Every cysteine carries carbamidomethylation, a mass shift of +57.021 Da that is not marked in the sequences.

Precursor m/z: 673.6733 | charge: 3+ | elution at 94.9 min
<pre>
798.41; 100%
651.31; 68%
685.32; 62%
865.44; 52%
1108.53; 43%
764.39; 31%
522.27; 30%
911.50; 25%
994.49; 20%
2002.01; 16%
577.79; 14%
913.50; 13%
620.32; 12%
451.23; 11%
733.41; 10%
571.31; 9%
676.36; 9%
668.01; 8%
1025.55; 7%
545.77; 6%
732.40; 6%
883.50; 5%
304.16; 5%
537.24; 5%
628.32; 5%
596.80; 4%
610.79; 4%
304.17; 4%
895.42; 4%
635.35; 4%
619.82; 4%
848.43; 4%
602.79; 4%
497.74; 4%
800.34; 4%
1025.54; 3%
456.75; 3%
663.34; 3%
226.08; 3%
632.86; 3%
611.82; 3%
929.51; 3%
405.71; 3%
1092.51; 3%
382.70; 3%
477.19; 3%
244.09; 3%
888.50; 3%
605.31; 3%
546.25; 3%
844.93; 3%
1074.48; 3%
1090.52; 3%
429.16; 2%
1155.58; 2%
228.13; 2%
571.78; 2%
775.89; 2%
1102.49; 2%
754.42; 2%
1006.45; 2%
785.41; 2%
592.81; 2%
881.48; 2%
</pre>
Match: RENLGDLINETLEAFER (uncertain); alternatively RENIGDLINETLEAFER (uncertain)
Peak identities (best match): 228.13 NL internal, 304.16 y(2), 382.70 y(6)²⁺, 451.23 y(3), 477.19 EAFE internal, 497.74 y(8)²⁺, 522.27 y(4), 545.77 y(9)-H2O²⁺, 546.25 y(9)-NH3²⁺, 577.79 b(10)²⁺, 628.32 b(11)²⁺, 651.31 y(5), 685.32 b(6), 764.39 y(6), 775.89 b(14)-H2O²⁺, 798.41 b(7), 865.44 y(7), 883.50 a(8), 911.50 b(8), 994.49 y(8), 1025.54 b(9), 1090.52 y(9)-H2O, 1108.53 y(9)

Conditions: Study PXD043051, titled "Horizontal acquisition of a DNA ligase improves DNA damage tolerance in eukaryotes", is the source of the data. The sample under study is from Adineta vaga. Conditions of this sample: material: whole animal soluble protein extract. Protein digestion was performed with trypsin. The data come from timsTOF Pro.